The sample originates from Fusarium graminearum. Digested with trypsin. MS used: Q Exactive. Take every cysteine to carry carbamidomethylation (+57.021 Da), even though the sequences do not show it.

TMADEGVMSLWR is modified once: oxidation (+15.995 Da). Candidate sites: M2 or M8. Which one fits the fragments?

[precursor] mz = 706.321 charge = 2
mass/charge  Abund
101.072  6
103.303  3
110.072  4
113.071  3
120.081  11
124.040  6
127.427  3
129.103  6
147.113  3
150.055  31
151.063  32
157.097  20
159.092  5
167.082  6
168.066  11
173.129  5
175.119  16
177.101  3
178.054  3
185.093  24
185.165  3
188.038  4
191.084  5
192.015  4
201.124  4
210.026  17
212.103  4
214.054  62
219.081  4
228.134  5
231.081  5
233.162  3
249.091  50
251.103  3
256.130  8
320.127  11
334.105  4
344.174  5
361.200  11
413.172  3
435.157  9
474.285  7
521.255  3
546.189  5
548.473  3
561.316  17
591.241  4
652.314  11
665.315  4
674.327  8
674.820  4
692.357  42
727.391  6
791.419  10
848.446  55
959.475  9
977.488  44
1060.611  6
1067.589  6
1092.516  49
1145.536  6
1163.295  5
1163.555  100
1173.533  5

The modification resides on M2; written in full, TM(+15.99)ADEGVMSLWR. The observation of b_2 at 249.091, y_7 at 848.446 and y_10 at 1163.555 is consistent with M2 and inconsistent with M8.

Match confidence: secure, 99%
Assigned peaks:
129.103,internal GV-28
157.097,internal GV
159.092,imm. W
173.129,internal SL-28
175.119,y_1
185.093,b_2-64
191.084,internal M(+15.99)A-28
201.124,internal SL
219.081,internal M(+15.99)A
231.081,b_2-18
249.091,b_2
256.130,b_3-64
320.127,b_3
334.105,internal M(+15.99)AD
344.174,y_2-17
361.200,y_2
435.157,b_4
474.285,y_3
546.189,b_5-18
561.316,y_4
674.327,precursor-64^2
692.357,y_5
791.419,y_6
848.446,y_7
959.475,y_8-18
977.488,y_8
1092.516,y_9
1145.536,y_10-18
1163.555,y_10
1173.533,b_11-64